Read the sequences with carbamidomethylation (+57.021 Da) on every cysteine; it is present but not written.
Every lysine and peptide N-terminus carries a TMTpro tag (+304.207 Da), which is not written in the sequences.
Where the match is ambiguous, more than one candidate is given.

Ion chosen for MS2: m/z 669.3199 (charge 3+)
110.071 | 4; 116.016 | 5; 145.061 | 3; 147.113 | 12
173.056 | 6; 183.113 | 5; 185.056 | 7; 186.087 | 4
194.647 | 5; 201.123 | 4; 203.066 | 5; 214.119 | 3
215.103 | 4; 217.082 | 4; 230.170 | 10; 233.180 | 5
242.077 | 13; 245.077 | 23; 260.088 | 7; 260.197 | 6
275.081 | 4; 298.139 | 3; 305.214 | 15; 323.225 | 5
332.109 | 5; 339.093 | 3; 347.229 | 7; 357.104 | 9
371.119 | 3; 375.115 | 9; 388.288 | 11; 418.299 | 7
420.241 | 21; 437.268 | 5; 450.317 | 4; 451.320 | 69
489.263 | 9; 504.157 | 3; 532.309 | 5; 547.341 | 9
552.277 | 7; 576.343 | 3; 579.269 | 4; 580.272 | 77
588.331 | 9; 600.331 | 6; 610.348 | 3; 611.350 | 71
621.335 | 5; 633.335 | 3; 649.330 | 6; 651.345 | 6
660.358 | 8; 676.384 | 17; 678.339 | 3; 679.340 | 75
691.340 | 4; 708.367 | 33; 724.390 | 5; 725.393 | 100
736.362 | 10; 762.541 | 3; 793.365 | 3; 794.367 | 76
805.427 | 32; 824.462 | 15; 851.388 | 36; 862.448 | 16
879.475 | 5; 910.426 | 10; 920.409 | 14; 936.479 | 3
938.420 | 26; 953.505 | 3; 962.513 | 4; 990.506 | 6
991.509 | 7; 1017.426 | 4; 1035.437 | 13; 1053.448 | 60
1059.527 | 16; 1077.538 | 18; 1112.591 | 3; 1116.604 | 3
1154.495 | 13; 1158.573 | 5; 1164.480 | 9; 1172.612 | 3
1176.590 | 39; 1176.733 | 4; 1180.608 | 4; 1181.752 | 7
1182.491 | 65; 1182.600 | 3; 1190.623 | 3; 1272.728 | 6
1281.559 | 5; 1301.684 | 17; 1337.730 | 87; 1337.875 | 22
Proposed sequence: DCVDGSDEVNCK
Confidence: very high, 99%
Theoretical neutral mass: 2004.9378 Da | Mass error: +0.0 ppm | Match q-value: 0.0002 | From protein: Very low-density lipoprotein receptor (Vldlr, P98166) | Species: Rattus norvegicus | Neutral mass: 2004.938 Da
Peak labels: 145.061 (internal GS), 173.056 (internal DG), 185.056 (internal SD-H2O), 203.066 (internal SD), 214.119 (internal VN), 215.103 (internal VD), 217.082 (internal DE-CO), 242.077 (internal DGS-H2O), 245.077 (internal DE), 260.088 (internal DGS), 275.081 (internal NC), 305.214 (tag ion), 332.109 (internal SDE), 375.115 (internal DGSD), 420.241 (b1), 451.320 (y1), 552.277 (a2), 580.272 (b2), 611.350 (y2), 651.345 (a3), 679.340 (b3), 708.367 (y3-NH3), 725.393 (y3), 794.367 (b4), 824.462 (y4), 851.388 (b5), 910.426 (a6), 920.409 (b6-H2O), 936.479 (y5-NH3), 938.420 (b6), 953.505 (y5), 1035.437 (b7-H2O), 1053.448 (b7), 1154.495 (a8), 1164.480 (b8-H2O), 1182.491 (b8), 1281.559 (b9)

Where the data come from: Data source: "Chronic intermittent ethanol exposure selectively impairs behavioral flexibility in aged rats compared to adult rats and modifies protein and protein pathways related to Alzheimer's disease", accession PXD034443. In terms of species, the sample is from Rattus norvegicus. Sample details: material: hippocampus; time: young adult (8 weeks old at start); tmt mix: ethanol gavage and water gavage rats; fraction: 8. Cleaved with trypsin. Source instrument: Q Exactive HF.